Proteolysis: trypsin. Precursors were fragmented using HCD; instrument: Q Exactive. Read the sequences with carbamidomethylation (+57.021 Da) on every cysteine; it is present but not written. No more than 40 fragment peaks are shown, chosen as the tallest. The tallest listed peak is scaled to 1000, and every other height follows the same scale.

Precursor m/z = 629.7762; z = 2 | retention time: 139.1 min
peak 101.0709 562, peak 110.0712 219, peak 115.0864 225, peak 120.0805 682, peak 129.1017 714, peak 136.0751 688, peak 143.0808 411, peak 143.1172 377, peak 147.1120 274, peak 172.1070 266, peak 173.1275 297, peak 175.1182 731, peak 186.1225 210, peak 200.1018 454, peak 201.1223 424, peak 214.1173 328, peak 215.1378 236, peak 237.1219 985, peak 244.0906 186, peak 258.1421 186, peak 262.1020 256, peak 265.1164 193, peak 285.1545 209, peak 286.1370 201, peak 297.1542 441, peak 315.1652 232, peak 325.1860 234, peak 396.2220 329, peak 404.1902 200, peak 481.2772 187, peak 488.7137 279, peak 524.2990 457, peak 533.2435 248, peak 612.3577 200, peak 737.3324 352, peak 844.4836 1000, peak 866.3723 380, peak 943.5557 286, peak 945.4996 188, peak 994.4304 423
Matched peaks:
175.1182	y1
533.2435	y4
737.3324	y6
866.3723	y7
994.4304	y8
265.1164	b2
488.7137	y8-18(2+)
237.1219	a2
101.0709	imm. Q
120.0805	imm. F
136.0751	imm. Y
Hits:
1. TYQEGFWGDR, secure
PTMs: none
Theoretical neutral mass: 1257.5415 Da
Explained intensity: 37%
Bond coverage: 5 of 9
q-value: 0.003
Precursor neutral mass: 1257.538 Da